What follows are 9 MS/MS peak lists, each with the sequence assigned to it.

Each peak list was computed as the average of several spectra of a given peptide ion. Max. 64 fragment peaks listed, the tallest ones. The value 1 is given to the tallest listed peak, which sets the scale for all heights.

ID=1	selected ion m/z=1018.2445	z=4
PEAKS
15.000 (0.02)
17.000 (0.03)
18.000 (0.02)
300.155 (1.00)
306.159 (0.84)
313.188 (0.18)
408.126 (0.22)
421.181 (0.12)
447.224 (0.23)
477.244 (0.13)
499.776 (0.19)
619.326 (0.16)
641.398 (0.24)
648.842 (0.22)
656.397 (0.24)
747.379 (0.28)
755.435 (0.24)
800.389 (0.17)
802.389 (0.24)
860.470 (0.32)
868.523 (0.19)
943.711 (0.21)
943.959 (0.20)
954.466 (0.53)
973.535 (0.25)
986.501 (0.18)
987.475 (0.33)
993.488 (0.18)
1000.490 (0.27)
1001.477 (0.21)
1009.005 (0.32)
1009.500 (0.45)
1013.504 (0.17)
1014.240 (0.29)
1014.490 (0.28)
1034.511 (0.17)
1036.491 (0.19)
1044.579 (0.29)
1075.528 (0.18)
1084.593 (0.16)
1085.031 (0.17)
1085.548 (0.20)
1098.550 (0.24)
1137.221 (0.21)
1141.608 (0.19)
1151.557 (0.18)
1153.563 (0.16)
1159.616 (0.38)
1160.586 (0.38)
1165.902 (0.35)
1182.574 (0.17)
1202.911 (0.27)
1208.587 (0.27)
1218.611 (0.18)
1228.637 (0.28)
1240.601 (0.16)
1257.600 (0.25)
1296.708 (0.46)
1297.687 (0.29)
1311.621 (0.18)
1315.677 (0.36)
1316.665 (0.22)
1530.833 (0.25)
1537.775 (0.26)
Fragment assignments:
306.16,y2
421.18,y3
619.33,y5
747.38,y6
860.47,y7
973.54,y8
1044.58,y9
1159.62,y10
648.84,y11++
1034.51,y18++
1085.03,y19++
1153.56,y20++
1098.55,y29+++
1165.90,y31+++
1257.60,y33+++
300.16,b3
447.22,b4
1208.59,b11
1141.61,y10-H2O
993.49,b18-NH3++
1085.55,y19++ 13C
Call: DALFQSDAFVNKLEEGHTNEVNSEVHDALLQVVDMR
Match confidence: 90%
Next best: none found
Monoisotopic mass: 4068.9487 Da | Backbone bonds with an ion: 17 of 35 | From protein: Mechanosensitive channel MscK (mscK, P77338) | Organism: Escherichia coli | Order not shown by the fragments: D1-L3, S6-D7, A8-N11, K12-G16, N19-V25, M35-R36

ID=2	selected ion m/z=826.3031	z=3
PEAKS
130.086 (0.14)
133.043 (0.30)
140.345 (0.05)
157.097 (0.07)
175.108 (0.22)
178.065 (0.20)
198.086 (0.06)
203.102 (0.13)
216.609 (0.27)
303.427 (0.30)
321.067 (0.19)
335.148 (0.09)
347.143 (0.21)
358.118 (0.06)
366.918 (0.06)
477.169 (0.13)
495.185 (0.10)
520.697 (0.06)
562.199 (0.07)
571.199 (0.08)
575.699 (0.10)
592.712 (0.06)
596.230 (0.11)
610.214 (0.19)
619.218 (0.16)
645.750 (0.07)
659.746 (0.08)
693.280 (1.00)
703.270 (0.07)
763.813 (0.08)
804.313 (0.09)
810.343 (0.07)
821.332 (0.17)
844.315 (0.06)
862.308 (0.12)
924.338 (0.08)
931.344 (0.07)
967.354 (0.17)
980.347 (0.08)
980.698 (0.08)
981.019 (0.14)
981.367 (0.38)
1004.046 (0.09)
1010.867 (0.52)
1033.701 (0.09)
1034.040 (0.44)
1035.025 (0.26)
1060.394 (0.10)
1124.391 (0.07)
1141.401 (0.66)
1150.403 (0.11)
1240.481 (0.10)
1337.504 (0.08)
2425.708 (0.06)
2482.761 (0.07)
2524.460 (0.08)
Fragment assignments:
335.15,y2
495.19,y3
596.23,y4
693.28,y5
347.14,y5++
821.33,y6
981.37,y7
1141.40,y8
571.20,y8++
1240.48,y9
321.07,b2
477.17,b3
862.31,b6
1150.40,b8
575.70,b8++
619.22,b9++
804.31,y6-NH3
1124.39,y8-NH3
562.20,y8-H2O++
844.32,b6-H2O
610.21,b9-H2O++
659.75,b10-H2O++
133.04,a1
Call: C[Carbamidomethyl]C[Carbamidomethyl]RPQC[Carbamidomethyl]C[Carbamidomethyl]QSVC[Carbamidomethyl]C[Carbamidomethyl]QPTC[Carbamidomethyl]C[Carbamidomethyl]R
Match confidence: 99%
Next best: none found
Monoisotopic mass: 2475.8874 Da | Backbone bonds with an ion: 12 of 17 | Order not shown by the fragments: P4-C6, C7-Q8, C17-R18

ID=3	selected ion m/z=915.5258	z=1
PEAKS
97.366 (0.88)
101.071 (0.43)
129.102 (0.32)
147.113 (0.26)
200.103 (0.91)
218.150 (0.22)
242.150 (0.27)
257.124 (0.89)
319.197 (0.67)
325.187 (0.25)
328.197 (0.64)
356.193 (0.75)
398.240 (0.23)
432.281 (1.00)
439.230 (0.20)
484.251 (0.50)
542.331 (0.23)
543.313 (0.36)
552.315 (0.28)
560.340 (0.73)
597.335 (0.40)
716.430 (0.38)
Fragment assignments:
147.11,y1
218.15,y2
319.20,y3
432.28,y4
560.34,y5
716.43,y7
200.10,b2
257.12,b3
356.19,b4
484.25,b5
597.34,b6
129.10,y1-H2O
542.33,y5-H2O
543.31,y5-NH3
328.20,a4
242.15,internal QL
398.24,internal GVQL
101.07,Imm-Q
Call: AQGVQLTAK
Match confidence: 99%
Next best: none found
Monoisotopic mass: 914.5185 Da | Backbone bonds with an ion: 7 of 8 | From protein: Outer membrane protein A (ompA, P0A910) | Organism: Escherichia coli | Order not shown by the fragments: A1-Q2

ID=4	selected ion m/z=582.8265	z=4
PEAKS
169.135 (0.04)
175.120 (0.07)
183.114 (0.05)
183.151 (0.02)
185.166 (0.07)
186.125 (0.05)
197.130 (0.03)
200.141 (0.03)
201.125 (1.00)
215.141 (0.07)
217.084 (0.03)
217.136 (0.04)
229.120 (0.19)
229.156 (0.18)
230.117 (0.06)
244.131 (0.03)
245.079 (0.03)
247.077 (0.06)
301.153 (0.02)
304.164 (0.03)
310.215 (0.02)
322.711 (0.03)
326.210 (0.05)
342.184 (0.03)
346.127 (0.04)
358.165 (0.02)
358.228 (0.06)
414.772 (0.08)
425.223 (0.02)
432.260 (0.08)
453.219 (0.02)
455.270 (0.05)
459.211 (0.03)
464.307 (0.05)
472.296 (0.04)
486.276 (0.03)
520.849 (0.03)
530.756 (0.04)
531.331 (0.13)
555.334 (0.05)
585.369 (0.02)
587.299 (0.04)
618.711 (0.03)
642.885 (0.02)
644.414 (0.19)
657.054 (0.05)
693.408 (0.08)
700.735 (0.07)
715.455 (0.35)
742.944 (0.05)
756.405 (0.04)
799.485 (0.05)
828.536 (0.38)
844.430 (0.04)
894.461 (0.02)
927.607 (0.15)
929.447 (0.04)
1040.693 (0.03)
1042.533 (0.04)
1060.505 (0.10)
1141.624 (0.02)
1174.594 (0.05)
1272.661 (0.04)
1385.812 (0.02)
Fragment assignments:
175.12,y1
304.16,y2
432.26,y3
531.33,y4
644.41,y5
322.71,y5++
715.46,y6
358.23,y6++
828.54,y7
414.77,y7++
927.61,y8
464.31,y8++
1040.69,y9
520.85,y9++
585.37,y10++
642.89,y11++
1385.81,y12
693.41,y12++
742.94,y13++
799.49,y14++
618.71,y17+++
657.05,y18+++
700.74,y19+++
229.12,b2
844.43,b8
201.13,a2
186.13,internal GK
217.08,internal TD
245.08,internal DE
247.08,internal MD
346.13,internal TDE
358.17,internal DEL
459.21,internal TDEL
Call: DIMDAGKLVTDELVIALVKER
Match confidence: 99%
Next best: none found
Monoisotopic mass: 2327.2770 Da | Backbone bonds with an ion: 17 of 20 | From protein: Adenylate kinase (adk, P69441) | Organism: Escherichia coli | Order not shown by the fragments: D1-I2, A5-K7

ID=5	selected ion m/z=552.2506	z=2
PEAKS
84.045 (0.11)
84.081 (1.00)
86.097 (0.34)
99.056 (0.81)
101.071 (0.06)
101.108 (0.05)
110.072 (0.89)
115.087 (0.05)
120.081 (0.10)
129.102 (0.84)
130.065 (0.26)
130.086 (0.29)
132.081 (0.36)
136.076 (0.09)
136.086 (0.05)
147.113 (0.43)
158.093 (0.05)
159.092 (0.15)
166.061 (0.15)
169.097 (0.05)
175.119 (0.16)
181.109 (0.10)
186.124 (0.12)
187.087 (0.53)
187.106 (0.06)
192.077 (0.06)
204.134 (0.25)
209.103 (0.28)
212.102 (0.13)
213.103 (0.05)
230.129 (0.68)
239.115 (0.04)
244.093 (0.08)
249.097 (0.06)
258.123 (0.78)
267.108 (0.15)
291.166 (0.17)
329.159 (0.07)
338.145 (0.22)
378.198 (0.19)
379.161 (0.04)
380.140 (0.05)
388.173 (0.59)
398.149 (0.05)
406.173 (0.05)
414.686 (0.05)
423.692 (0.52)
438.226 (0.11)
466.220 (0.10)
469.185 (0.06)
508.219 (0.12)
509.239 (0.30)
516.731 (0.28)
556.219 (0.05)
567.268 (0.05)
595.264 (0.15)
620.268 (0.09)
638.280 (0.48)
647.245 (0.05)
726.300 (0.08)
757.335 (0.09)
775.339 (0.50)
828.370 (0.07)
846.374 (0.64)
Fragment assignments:
147.11,y1
204.13,y2
291.17,y3
378.20,y4
509.24,y5
638.28,y6
775.34,y7
388.17,y7++
846.37,y8
423.69,y8++
516.73,y9++
258.12,b2
329.16,b3
466.22,b4
595.26,b5
726.30,b6
129.10,y1-H2O
130.09,y1-NH3
186.12,y2-H2O
187.11,y2-NH3
620.27,y6-H2O
757.34,y7-H2O
828.37,y8-H2O
414.69,y8-H2O++
508.22,y9-NH3++
230.13,a2
438.23,a4
567.27,a5
181.11,internal AH-CO
209.10,internal AH
239.12,internal HE-CO
249.10,internal HE-H2O
267.11,internal HE
338.15,internal AHE
380.14,internal HEM-H2O
398.15,internal HEM
469.19,internal AHEM
84.05,Imm-E-H2O
84.08,Imm-K-NH3
101.11,Imm-K
110.07,Imm-H
159.09,Imm-W
Call: AWAHEMSSGK
Match confidence: 99%
Next best: none found
Monoisotopic mass: 1102.4866 Da | Backbone bonds with an ion: 9 of 9 | From protein: Phosphopentomutase (deoB, P0A6K6) | Organism: Escherichia coli | Order not shown by the fragments: none

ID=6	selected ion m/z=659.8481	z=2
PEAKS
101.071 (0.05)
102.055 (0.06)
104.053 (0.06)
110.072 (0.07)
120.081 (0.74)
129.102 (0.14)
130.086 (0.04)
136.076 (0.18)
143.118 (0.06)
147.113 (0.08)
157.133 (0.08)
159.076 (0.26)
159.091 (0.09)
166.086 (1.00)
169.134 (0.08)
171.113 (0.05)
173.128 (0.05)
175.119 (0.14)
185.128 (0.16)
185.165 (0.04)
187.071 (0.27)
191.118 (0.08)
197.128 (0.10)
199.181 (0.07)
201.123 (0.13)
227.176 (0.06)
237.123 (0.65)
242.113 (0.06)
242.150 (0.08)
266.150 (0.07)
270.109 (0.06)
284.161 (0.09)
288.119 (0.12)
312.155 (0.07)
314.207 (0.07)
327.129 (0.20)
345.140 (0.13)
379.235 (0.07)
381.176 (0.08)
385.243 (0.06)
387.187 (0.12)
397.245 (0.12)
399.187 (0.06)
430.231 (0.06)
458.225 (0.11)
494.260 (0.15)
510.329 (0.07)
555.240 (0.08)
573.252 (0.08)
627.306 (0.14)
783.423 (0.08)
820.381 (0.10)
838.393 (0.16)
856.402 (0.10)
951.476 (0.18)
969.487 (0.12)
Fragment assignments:
166.09,y1
237.12,y2
187.07,b2
288.12,b3
345.14,b4
458.23,b5
573.25,b6
856.40,b9
969.49,b10
270.11,b3-H2O
327.13,b4-H2O
555.24,b6-H2O
838.39,b9-H2O
951.48,b10-H2O
159.08,a2
430.23,a5
143.12,internal GI-CO
157.13,internal IA-CO
169.13,internal PV-CO
171.11,internal GI
173.13,internal SL-CO
185.13,internal IA
197.13,internal PV
199.18,internal LI-CO
201.12,internal SL
227.18,internal LI
266.15,internal PVS-H2O
284.16,internal PVS
312.16,internal DPV
314.21,internal SLI
385.24,internal SLIA
387.19,internal TGID
397.25,internal PVSL
399.19,internal DPVS
510.33,internal PVSLI
120.08,Imm-F
Call: DATGIDPVSLIAF
Match confidence: 99%
Next best: none found
Monoisotopic mass: 1317.6816 Da | Backbone bonds with an ion: 9 of 12 | From protein: Large ribosomal subunit protein uL4 (rplD, P60723) | Organism: Escherichia coli | Order not shown by the fragments: D1-A2, P7-S9

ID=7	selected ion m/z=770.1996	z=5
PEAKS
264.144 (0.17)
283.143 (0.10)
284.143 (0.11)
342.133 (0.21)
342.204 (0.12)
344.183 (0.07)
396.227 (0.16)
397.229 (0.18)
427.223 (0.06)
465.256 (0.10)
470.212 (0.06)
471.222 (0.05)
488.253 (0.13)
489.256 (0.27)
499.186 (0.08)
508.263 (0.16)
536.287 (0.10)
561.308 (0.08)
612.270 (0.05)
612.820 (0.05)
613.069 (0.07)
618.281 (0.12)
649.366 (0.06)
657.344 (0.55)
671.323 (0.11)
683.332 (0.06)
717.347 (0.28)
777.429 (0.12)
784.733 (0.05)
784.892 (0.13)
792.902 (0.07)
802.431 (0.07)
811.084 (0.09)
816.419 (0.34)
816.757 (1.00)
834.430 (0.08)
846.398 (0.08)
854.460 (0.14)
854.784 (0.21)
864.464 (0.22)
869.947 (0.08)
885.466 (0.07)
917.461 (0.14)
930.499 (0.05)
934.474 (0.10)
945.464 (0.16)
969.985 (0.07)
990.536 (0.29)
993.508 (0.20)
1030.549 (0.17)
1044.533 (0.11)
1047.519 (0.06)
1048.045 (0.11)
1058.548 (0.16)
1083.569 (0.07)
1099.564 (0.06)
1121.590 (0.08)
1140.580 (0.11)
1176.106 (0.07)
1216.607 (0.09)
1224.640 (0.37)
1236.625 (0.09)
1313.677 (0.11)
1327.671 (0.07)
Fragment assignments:
536.29,y4
649.37,y5
777.43,y7
864.46,y8
993.51,y9
1121.59,y10
561.31,y10++
1236.63,y11
885.47,y15++
990.54,y17++
1048.05,y18++
1083.57,y19++
1140.58,y20++
1176.11,y21++
1224.64,y22++
816.76,y22+++
854.46,y23+++
683.33,b6
846.40,b7
945.46,b8
1044.53,b9
488.25,y9-H2O++
917.46,a8
283.14,internal PAN
342.13,internal PED
342.20,internal VIE
396.23,internal IPAN
618.28,internal PEDIY
717.35,internal PEDIYV
854.78,y23+++ 13C
Call: DLPEDIYVVIEIPANADPIKYEIDKESGALFVDR
Match confidence: 99%
Next best: none found
Monoisotopic mass: 3845.9615 Da | Backbone bonds with an ion: 19 of 33 | From protein: Inorganic pyrophosphatase (ppa, P0A7A9) | Organism: Escherichia coli | Order not shown by the fragments: D1-I6, I10-E11, P18-I19, K20-I23, G28-A29, F31-R34

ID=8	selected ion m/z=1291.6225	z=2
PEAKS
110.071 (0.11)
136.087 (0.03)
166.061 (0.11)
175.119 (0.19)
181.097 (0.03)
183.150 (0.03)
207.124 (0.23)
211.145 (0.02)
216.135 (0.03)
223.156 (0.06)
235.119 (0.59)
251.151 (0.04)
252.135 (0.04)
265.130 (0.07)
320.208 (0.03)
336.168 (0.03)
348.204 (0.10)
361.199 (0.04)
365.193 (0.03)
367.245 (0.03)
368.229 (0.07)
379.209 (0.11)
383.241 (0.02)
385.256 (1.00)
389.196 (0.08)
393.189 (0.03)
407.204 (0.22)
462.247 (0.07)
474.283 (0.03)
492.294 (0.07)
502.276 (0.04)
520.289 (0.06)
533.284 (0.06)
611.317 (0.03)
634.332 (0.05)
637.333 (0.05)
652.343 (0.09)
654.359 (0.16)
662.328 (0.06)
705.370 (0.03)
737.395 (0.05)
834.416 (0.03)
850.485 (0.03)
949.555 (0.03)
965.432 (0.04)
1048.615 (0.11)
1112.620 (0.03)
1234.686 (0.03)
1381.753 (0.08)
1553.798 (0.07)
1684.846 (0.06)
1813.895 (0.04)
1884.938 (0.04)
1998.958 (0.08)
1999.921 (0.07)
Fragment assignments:
175.12,y1
385.26,y3
654.36,y6
1112.62,y10
407.20,b4
520.29,b5
634.33,b6
705.37,b7
834.42,b8
367.25,y3-H2O
368.23,y3-NH3
637.33,y6-NH3
737.40,y7-CH4SO
850.49,y8-CH4SO
949.56,y9-CH4SO
1048.62,y10-CH4SO
1234.69,y12-CH4SO
1381.75,y13-CH4SO
1553.80,y15-CH4SO
1684.85,y16-CH4SO
1813.90,y17-CH4SO
1884.94,y18-CH4SO
1998.96,y19-CH4SO
252.14,b3-H2O
389.20,b4-H2O
502.28,b5-H2O
379.21,a4
492.29,a5
183.15,internal PL-CO
207.12,internal PH-CO
211.15,internal PL
223.16,internal HI-CO
235.12,internal PH
251.15,internal HI
336.17,internal TPH
348.20,internal PHI
365.19,internal HIN
462.25,internal PHIN
533.28,internal PHINA
662.33,internal PHINAE
110.07,Imm-H
Call: ATPHINAEMGDFADVVLM[Oxidation]PGDPLR
Match confidence: 90%
Next best: none found
Monoisotopic mass: 2581.2305 Da | Backbone bonds with an ion: 9 of 23 | From protein: Purine nucleoside phosphorylase DeoD-type (deoD, P0ABP8) | Organism: Escherichia coli | Order not shown by the fragments: A1-H4, M9-D14, V15-M18, P19-D21, P22-L23

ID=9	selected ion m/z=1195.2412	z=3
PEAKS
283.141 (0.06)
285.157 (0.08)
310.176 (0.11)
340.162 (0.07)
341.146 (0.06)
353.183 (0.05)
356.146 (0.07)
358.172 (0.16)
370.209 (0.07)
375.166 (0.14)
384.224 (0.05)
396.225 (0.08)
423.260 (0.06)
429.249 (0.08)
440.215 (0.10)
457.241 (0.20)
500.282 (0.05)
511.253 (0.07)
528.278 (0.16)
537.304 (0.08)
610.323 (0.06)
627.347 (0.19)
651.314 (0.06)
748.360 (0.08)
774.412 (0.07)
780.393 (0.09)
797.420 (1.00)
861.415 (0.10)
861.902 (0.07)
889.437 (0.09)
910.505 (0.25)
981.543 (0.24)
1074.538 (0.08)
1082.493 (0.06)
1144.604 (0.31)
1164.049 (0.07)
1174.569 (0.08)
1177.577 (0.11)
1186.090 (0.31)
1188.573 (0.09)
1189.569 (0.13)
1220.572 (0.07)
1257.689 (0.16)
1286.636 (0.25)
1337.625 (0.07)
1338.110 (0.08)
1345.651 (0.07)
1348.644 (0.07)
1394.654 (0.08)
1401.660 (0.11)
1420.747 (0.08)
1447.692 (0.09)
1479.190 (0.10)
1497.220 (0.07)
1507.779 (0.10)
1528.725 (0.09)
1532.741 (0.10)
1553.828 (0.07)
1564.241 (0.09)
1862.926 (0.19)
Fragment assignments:
310.18,y2
423.26,y3
537.30,y4
797.42,y6
910.51,y7
981.54,y8
1144.60,y9
1257.69,y10
1420.75,y11
1507.78,y12
1862.93,y15
1188.57,y19++
1479.19,y24++
1528.73,y25++
1564.24,y26++
358.17,b3
457.24,b4
528.28,b5
627.35,b6
774.41,b7
889.44,b8
1345.65,b12
1082.49,b19++
1220.57,b21++
780.39,y6-NH3
340.16,b3-H2O
341.15,b3-NH3
440.22,b4-NH3
511.25,b5-NH3
610.32,b6-NH3
429.25,a4
500.28,a5
1189.57,p-NH3+++
285.16,internal NVA
356.15,internal PEE
375.17,internal PYN
384.22,internal NVAV
651.31,internal PYNLY
Call: DKNVAVFDTAFHQTM[Oxidation]PEESYLYALPYNLYK
Match confidence: 99%
Next best: none found
Monoisotopic mass: 3582.7017 Da | Backbone bonds with an ion: 19 of 29 | From protein: Acetate kinase (ackA, P0A6A3) | Organism: Escherichia coli | Order not shown by the fragments: D1-N3, T9-F11, Q13-M15, P16-E18, P25-Y26, Y29-K30

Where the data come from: Derived from Escherichia coli. Fragmentation method: HCD.